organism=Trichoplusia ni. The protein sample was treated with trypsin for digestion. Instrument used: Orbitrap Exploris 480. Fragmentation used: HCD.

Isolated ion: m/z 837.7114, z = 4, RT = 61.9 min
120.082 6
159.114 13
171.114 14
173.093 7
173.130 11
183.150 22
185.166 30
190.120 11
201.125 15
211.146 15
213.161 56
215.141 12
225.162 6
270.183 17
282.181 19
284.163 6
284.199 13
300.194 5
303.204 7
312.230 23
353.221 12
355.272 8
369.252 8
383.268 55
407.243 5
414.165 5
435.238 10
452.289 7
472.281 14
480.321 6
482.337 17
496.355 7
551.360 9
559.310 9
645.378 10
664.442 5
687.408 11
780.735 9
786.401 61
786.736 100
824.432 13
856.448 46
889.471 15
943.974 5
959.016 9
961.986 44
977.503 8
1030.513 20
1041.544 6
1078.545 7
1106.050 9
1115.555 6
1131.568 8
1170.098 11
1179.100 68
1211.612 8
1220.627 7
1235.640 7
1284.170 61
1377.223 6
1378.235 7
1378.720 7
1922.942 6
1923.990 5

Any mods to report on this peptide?
No, there is none to report.

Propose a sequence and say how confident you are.
#1 VLVAVLSVPLPSLHPEFDRFVETDKSPVEK (99%)

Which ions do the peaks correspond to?
120.082 F immonium, 171.114 int. VA, 173.130 int. LS-CO, 183.150 int. PL-CO, 185.166 a2, 201.125 int. LS, 211.146 int. PL, 213.161 b2, 270.183 int. VAV, 282.181 int. VLS-H2O, 284.163 int. SVP, 284.199 int. LVA, 300.194 int. VLS, 312.230 b3, 355.272 a4, 383.268 b4, 435.238 int. PSLH, 472.281 y4, 482.337 b5, 559.310 y5, 645.378 int. PLPSLH, 664.442 b7-H2O, 687.408 y6, 786.401 y20^3, 786.736 y20^3 isotope, 856.448 y22^3, 889.471 y23^3, 961.986 y16^2, 1030.513 y17^2, 1078.545 y18-NH3^2, 1170.098 y20-H2O^2, 1179.100 y20^2, 1235.640 y21^2, 1284.170 y22^2, 1377.223 y24^2

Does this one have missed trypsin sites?
Yes; the enzyme missed 2, after R19 and K25.

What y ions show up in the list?
y4, y5, y6, y16, y17, y20, y21, y22, y23 and y24.

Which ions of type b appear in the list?
b2, b3, b4 and b5.

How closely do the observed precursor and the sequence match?
The error is -0.4 ppm, given a calculated m/z of 837.7117.